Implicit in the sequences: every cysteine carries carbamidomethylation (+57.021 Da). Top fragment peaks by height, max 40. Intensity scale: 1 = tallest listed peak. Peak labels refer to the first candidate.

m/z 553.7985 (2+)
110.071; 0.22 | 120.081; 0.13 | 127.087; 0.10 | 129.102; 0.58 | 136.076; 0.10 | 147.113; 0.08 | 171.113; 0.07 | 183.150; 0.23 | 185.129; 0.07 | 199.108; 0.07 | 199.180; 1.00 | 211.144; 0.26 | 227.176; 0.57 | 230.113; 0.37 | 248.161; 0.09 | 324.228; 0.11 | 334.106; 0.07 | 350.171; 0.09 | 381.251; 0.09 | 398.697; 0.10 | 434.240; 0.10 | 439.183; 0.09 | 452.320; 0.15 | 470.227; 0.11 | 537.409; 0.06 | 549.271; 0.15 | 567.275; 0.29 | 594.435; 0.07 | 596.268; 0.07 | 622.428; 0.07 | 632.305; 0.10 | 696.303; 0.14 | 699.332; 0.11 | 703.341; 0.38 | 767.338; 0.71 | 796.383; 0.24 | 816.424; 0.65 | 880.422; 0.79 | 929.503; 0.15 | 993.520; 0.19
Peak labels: y1 147.113, y2 248.161, y3 434.240, y4 549.271, y5 696.303, y6 767.338, y7 880.422, y8 993.520, b2 227.176, y1-H2O 129.102, y5-CH4SO 632.305, y6-CH4SO 703.341, y7-CH4SO 816.424, y8-CH4SO 929.503, a2 199.180, int(IA) 185.129, int(AM[Oxidation]D) 334.106
Candidates, best first:
1. ILIAM[Oxidation]DWTK	0.99
Modifications: oxidation on M5
Backbone bonds with an ion: 8 of 8
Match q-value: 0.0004
Taxon: Saccharomyces cerevisiae

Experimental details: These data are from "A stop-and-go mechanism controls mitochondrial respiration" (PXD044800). Derived from Saccharomyces cerevisiae. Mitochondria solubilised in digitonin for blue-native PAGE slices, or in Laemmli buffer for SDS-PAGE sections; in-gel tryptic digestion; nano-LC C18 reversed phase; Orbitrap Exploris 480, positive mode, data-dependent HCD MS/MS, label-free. Protein digestion was performed with trypsin. Note that the instrument was Orbitrap Exploris 480.